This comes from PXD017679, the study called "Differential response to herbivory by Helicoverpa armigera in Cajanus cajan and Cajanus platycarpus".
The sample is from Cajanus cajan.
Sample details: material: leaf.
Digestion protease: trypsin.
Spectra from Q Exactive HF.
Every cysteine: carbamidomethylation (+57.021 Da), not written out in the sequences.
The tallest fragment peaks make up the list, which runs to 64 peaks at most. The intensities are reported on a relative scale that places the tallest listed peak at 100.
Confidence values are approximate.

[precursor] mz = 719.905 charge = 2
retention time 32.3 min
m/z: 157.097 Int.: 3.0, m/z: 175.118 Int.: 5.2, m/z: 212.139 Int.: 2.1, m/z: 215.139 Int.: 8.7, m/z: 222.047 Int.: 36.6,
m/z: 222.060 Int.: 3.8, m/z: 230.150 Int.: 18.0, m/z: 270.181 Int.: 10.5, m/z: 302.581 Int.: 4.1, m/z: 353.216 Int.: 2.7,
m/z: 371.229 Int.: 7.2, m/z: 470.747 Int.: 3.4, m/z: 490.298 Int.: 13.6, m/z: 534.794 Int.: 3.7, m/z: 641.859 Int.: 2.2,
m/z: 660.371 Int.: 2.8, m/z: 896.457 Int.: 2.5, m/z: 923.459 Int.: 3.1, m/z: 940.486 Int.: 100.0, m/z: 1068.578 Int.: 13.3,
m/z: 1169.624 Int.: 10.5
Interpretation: GVLTKPTHDTTIR
Chance of being right: 99%
PTMs: none; Molecular formula: C62H107N19O20; Cleavages seen: 6 of 12; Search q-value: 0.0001; From protein: Ornithine aminotransferase (KK1_037542, A0A151RET5); Neutral mass: 1437.795 Da; Residues the ladder does not order: G1-V2, P6-D9, T10-I12
Explained peaks: y1 = 175.118 | y4 = 490.298 | y8 = 940.486 | y8^2+ = 470.747 | y9 = 1068.578 | y9^2+ = 534.794 | y10 = 1169.624 | y11^2+ = 641.859 | b2 = 157.097 | b3 = 270.181 | b4 = 371.229 | y8-NH3 = 923.459 | b4-H2O = 353.216 | TK-H2O internal = 212.139 | LT internal = 215.139 | TK internal = 230.150